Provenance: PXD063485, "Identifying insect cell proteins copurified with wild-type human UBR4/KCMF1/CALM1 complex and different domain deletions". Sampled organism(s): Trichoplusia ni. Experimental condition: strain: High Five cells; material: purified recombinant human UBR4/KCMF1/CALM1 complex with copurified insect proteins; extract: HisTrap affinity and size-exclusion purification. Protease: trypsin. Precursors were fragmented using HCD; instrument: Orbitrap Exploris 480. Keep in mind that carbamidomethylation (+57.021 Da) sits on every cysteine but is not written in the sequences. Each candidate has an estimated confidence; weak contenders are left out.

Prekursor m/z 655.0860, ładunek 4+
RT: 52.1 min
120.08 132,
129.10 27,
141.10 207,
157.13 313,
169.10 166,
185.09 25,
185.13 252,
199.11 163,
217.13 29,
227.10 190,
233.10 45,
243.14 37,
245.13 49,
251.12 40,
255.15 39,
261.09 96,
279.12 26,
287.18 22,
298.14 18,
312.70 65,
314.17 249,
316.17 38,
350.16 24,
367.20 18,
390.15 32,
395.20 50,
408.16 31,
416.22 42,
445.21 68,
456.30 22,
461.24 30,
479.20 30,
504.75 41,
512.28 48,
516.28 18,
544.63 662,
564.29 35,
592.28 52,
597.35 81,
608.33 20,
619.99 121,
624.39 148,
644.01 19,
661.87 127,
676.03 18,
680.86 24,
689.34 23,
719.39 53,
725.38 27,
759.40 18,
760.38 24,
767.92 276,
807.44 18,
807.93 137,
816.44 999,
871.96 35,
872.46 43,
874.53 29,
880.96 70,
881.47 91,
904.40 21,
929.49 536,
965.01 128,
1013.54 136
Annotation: [(120.08, "Imm-F"), (141.10, "PA-CO internal"), (157.13, "a2+"), (169.10, "PA internal"), (185.13, "b2+"), (199.11, "PE-CO internal"), (217.13, "FP-CO internal"), (227.10, "PE internal"), (233.10, "EM-CO internal"), (243.14, "LE internal"), (245.13, "FP internal"), (251.12, "MF-CO internal"), (255.15, "y2-NH3+"), (261.09, "EM internal"), (279.12, "MF internal"), (298.14, "APE internal"), (312.70, "y6++"), (314.17, "b3+"), (316.17, "FPA internal"), (390.15, "EMF-H2O internal"), (395.20, "PAPE internal"), (408.16, "EMF internal"), (445.21, "b4+"), (456.30, "y4+"), (512.28, "y13+++"), (544.63, "y14+++"), (564.29, "a5+"), (592.28, "b5+"), (597.35, "y10++"), (619.99, "y16+++"), (624.39, "y6+"), (661.87, "y11++"), (676.03, "y18+++"), (689.34, "b6+"), (719.39, "y12++"), (759.40, "y13-NH3++"), (760.38, "b7+"), (767.92, "y13++"), (807.44, "y14-H2O++"), (807.93, "y14-NH3++"), (816.44, "y14++"), (871.96, "y15-H2O++"), (872.46, "y15-H2O++ isotope"), (874.53, "y8+"), (880.96, "y15++"), (881.47, "y15++ isotope"), (929.49, "y16++"), (965.01, "y17++"), (1013.54, "y18++")]
Match: ALEMFPAPEPPDEYRHLPALAPR (confidence 99%)
PTMs: none
Formula: C120H181N31O33S
Monoisotopic mass: 2616.3159 Da
Explained intensity: 94%
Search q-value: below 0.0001
Neutral mass: 2616.315 Da
Order not shown by the fragments: A1-L2, Y14-R15, H16-L17, P18-A19, L20-R23